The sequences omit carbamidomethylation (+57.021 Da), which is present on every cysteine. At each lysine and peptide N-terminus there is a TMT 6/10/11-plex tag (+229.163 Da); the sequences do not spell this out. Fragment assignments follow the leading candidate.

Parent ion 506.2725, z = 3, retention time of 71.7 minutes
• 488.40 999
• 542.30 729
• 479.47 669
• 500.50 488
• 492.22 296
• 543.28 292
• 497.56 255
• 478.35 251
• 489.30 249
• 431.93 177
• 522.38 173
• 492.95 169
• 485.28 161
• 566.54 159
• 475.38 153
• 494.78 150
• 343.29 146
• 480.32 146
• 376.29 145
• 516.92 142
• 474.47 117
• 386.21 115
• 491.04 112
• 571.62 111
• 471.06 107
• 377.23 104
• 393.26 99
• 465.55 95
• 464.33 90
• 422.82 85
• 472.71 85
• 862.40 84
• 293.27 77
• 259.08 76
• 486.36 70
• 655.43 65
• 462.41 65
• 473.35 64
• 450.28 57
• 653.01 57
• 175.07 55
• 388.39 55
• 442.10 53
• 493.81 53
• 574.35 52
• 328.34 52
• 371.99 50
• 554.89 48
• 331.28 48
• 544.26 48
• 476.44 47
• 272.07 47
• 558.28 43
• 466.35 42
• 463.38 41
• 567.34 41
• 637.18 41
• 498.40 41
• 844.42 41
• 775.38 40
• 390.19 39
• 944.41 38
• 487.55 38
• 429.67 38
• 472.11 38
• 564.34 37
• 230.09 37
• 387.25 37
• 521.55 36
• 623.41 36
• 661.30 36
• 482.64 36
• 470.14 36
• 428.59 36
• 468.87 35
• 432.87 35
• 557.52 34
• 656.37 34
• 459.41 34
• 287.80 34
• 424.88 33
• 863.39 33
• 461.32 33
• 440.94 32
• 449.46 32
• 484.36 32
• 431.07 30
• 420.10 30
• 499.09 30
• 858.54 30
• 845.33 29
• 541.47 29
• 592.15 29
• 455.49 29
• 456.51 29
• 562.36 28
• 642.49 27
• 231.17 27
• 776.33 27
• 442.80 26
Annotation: 175.07 (y1 +R) | 386.21 (y3 +NP) | 485.28 (y4 +V) | 542.30 (y5 +G) | 655.43 (y6 +L) | 661.30 (b3 +NWM) | 775.38 (b4 +N) | 862.40 (b5 +S) | 431.93 (b5++) | 488.40 (b6++ +L) | 516.92 (b7++ +G) | 566.54 (b8++ +V) | 422.82 (b5-H2O++) | 479.47 (b6-H2O++) | 500.50 (precursor-H2O+++) | 387.25 (y3 isotope) | 486.36 (y4 isotope) | 543.28 (y5 isotope) | 656.37 (y6 isotope) | 863.39 (b5 isotope)
Interpretation: NWMNSLGVNPR
Match confidence: 99%
Modifications: only the fixed ones
Formula: C63[13C]4H106N19[15N]O18S
Calculated monoisotopic mass: 1515.7819 Da
Bond coverage: 7 of 10
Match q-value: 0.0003
Protein match: Plastin-2 (LCP1, P13796)
Protein positions: 402-412
Protein's organism: Homo sapiens
Measured neutral mass: 1515.796 Da

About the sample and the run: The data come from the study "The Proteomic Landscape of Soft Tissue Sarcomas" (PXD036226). Sample from Homo sapiens. The sample: material: formalin-fixed paraffin-embedded tumour tissue; clinical group: soft tissue sarcoma; mixed: 10 sarcoma patient samples plus pooled reference; fraction: high-pH fraction 04. The proteins had been digested by trypsin. How were the spectra acquired? On Orbitrap Fusion Lumos, using CID. Fragment tolerance: 0.5 m/z.